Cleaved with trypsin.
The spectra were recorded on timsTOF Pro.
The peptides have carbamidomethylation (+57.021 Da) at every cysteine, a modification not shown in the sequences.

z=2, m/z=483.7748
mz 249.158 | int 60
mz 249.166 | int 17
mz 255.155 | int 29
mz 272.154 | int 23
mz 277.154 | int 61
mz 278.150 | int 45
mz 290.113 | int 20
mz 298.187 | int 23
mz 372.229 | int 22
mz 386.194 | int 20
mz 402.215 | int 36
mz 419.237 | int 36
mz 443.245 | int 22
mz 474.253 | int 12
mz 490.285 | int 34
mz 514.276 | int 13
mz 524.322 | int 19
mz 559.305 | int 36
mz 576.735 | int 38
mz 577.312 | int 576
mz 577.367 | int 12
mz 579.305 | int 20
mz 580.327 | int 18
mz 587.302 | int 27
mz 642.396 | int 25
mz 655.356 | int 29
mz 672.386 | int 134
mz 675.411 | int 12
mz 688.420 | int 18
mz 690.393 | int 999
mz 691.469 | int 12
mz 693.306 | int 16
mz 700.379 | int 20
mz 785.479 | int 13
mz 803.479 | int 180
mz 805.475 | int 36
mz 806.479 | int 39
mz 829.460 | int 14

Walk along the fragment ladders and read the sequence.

The precursor ion (m/z 483.7748, charge 2+) has a neutral mass of 965.535 Da.

From a start of water plus a proton (19.018), the y ions read from the C-terminal end:
y 419.237: +400.219 = an unread stretch
y 490.285: +71.048 = A
y 577.312: +87.027 = S
y 690.393: +113.081 = L/I
y 803.479: +113.086 = L/I
Final y -> MH+: 163.06 = Y

These steps get as far as YLLSA[gap 400.219], leaving the gaps open. Each L may be isoleucine.

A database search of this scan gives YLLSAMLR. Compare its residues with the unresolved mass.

Gap 400.219 -> MLR (400.226)
The whole peptide comes to 965.537 Da, against 965.535 measured.

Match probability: 99%
Annotated peaks: 249.158 [a2]; 277.154 [b2]; 372.229 [b3-18]; 402.215 [y3-17]; 419.237 [y3]; 490.285 [y4]; 559.305 [y5-18]; 577.312 [y5]; 672.386 [y6-18]; 690.393 [y6]; 785.479 [y7-18]; 803.479 [y7]